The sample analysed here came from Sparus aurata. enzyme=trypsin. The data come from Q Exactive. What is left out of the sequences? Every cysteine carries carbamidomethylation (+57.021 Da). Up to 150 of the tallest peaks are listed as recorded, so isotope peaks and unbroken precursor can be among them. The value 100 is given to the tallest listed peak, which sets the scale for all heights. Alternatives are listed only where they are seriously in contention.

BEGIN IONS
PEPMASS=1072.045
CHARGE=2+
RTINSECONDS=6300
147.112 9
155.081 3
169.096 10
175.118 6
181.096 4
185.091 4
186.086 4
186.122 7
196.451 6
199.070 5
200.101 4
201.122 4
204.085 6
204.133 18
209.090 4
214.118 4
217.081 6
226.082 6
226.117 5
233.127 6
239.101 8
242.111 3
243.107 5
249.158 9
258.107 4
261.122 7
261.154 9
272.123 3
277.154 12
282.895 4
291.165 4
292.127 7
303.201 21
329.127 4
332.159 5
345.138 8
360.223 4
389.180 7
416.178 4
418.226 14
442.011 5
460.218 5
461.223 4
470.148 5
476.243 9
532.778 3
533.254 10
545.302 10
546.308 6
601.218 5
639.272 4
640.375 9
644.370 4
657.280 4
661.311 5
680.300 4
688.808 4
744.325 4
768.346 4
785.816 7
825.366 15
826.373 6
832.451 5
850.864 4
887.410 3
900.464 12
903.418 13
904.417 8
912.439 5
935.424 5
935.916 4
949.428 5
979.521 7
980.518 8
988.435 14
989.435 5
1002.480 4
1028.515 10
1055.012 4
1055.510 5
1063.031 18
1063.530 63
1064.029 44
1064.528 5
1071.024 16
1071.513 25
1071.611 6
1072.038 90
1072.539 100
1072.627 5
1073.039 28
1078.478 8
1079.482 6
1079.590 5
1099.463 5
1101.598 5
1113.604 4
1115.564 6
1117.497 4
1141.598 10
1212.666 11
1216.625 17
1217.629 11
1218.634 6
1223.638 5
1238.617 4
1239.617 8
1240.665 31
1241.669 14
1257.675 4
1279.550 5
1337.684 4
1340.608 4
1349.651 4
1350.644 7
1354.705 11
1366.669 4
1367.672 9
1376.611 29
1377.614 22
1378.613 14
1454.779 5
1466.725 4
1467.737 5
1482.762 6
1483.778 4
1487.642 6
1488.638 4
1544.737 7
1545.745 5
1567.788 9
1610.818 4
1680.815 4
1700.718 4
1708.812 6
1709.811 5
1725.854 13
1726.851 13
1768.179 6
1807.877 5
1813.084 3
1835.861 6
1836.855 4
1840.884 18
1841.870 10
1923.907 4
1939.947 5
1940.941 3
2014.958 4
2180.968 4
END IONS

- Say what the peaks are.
    147.112 y1
  186.122 y2-H2O
  204.133 y2
  214.118 VN internal
  243.107 NQ internal
  258.107 EQ internal
  272.123 DVG internal
  303.201 y3
  418.226 y4
  533.254 y5
  640.375 b5
  661.311 y6
  900.464 b7
  903.418 y8
  904.417 y8 isotope
  1002.480 y9
  1028.515 b8
  1063.031 precursor-H2O++
  1063.530 precursor-NH3++
  1064.029 precursor-NH3++ isotope
  1064.528 precursor-NH3++ 2nd isotope
  1072.038 precursor++
  1072.539 precursor++ isotope
  1073.039 precursor++ 2nd isotope
  1113.604 a9
  1115.564 y10
  1141.598 b9
  1212.666 a10
  1223.638 b10-NH3
  1240.665 b10
  1241.669 b10 isotope
  1337.684 b11-NH3
  1354.705 b11
  1454.779 a12
  1482.762 b12
  1483.778 b12 isotope
  1610.818 b13
  1708.812 b14-NH3
  1709.811 b14-NH3 isotope
  1725.854 b14
  1726.851 b14 isotope
  1840.884 b15
  1939.947 b16
  1940.941 b16 isotope

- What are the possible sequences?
  QLRLEMEQLVNQQDDVGK 99%